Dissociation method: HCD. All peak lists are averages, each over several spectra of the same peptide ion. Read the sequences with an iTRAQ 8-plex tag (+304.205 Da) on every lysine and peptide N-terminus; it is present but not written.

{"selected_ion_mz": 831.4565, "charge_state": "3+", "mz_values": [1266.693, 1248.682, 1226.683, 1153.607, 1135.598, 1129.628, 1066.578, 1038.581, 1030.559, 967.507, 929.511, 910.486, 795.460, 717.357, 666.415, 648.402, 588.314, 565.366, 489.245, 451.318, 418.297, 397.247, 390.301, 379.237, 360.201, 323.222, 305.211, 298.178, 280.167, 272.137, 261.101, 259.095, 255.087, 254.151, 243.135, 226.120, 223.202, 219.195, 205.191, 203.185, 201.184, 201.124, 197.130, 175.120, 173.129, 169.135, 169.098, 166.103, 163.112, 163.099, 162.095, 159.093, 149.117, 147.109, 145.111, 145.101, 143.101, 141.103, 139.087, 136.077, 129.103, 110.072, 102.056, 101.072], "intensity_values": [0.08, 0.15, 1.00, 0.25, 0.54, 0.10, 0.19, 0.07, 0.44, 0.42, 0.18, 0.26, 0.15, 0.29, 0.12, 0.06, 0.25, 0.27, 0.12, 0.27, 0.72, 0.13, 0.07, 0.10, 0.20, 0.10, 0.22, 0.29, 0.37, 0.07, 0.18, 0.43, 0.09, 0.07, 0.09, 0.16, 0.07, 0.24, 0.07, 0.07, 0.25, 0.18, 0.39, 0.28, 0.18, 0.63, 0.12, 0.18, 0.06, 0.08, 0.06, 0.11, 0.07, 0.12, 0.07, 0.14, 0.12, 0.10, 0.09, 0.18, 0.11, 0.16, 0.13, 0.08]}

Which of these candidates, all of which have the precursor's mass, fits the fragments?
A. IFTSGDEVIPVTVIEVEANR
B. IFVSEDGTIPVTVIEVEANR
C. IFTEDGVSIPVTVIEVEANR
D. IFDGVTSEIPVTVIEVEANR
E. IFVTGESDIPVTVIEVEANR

C, namely IFTEDGVSIPVTVIEVEANR.

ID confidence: 99%
Interpreted peaks:
102.06: imm. E
169.14: PV-CO internal
173.13: SI-CO internal
175.12: y1
197.13: PV internal
201.12: SI internal
243.14: IE internal
272.14: y2-NH3
280.17: SIP-H2O internal
298.18: SIP internal
305.21: whole tag
360.20: y3
390.30: a1
397.25: VSIP internal
418.30: b1
489.25: y4
565.37: b2
588.31: y5
648.40: b3-H2O
666.42: b3
717.36: y6
795.46: b4
910.49: b5
929.51: y8
967.51: b6
1030.56: y9
1038.58: a7
1066.58: b7
1129.63: y10
1135.60: b8-H2O
1153.61: b8
1226.68: y11
1248.68: b9-H2O
1266.69: b9